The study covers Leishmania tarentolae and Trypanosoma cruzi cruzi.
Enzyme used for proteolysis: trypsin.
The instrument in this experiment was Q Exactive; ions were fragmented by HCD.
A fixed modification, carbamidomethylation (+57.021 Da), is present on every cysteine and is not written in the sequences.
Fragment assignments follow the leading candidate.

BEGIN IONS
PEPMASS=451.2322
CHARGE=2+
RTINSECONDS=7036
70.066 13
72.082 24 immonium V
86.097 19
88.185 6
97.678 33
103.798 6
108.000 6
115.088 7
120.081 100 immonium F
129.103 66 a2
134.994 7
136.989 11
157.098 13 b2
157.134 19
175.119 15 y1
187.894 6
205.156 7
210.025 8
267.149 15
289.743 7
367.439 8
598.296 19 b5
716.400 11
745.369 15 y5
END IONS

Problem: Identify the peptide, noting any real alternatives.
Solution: GVFFFER
Est. probability: 0.95

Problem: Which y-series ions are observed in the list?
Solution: y1 and y5.

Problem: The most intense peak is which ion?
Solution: m/z 120.081 is immonium F: the immonium ion of phenylalanine.